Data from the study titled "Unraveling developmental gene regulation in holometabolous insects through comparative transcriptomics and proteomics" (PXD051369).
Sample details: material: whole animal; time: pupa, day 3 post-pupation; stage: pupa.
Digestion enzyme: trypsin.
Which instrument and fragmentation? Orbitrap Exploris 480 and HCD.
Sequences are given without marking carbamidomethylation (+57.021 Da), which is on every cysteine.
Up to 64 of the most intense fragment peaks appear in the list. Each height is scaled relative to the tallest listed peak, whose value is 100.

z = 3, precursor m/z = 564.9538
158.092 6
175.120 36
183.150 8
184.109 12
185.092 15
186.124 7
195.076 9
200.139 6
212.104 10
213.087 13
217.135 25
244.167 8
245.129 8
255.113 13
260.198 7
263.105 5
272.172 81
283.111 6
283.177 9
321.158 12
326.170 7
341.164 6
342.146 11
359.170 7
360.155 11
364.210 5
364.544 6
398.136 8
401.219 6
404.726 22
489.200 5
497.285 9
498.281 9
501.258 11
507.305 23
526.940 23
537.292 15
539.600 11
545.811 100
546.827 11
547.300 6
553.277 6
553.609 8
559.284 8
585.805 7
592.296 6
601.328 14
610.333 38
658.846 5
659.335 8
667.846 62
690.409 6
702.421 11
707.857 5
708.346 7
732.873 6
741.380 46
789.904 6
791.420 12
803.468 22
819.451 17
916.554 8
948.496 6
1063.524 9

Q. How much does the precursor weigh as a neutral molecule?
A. 1691.840 Da = 3 × (m/z − 1.00728).

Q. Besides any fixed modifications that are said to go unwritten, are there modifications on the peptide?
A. No modification to report.

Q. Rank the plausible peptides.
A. NPFDEPGKPGRPEPR
Match probability: 0.99
Runners-up: none in contention

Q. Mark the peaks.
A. 175.120 y1, 272.172 y2, 401.219 y3, 404.726 y7++, 497.285 y9++, 545.811 y10++, 610.333 y11++, 667.846 y12++, 741.380 y13++, 789.904 y14++, 526.940 y14+++, 212.104 b2, 359.170 b3, 158.092 y1-NH3, 791.420 y7-NH3, 537.292 y10-NH3++, 601.328 y11-H2O++, 658.846 y12-H2O++, 659.335 y12-NH3++, 732.873 y13-NH3++, 195.076 b2-NH3, 341.164 b3-H2O, 342.146 b3-NH3, 184.109 a2, 559.284 prec-NH3+++, 186.124 GK internal, 217.135 PF-CO internal, 245.129 PF internal, 263.105 FD internal, 283.177 PGK internal, 360.155 PFD internal, 489.200 PFDE internal